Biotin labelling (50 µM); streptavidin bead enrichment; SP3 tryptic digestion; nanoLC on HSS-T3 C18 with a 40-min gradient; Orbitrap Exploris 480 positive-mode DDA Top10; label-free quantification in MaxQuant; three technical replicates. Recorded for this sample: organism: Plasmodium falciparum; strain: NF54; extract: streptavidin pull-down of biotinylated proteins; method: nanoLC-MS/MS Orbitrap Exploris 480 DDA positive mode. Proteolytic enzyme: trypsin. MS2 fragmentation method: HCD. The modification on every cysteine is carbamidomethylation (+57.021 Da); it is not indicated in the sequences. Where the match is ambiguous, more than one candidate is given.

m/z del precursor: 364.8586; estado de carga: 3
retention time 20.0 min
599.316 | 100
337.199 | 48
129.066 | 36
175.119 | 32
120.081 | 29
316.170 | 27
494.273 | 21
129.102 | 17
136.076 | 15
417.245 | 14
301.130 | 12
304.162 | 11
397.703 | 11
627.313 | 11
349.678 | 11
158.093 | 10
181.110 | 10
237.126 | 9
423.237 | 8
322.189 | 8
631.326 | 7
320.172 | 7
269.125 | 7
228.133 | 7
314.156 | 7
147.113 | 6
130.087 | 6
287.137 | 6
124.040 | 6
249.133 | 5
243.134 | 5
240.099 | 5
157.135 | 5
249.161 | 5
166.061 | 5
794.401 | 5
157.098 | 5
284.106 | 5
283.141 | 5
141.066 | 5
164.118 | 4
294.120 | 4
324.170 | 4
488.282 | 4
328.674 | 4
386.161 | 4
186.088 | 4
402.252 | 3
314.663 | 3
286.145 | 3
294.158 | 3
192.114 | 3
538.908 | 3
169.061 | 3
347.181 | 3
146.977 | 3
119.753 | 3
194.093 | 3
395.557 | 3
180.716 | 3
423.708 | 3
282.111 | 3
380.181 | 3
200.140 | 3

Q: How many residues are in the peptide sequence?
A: 9 amino acid residues.

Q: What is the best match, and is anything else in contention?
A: NAIYHATFR, very strong, 99%

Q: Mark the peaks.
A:
* 175.12 = y1
* 322.19 = y2
* 423.24 = y3
* 494.27 = y4
* 631.33 = y5
* 316.17 = y5(2+)
* 794.40 = y6
* 397.70 = y6(2+)
* 186.09 = b2
* 169.06 = b2-17
* 158.09 = a2
* 120.08 = Imm-F
* 136.08 = Imm-Y

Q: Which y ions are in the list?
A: y1, y2, y3, y4, y5 and y6.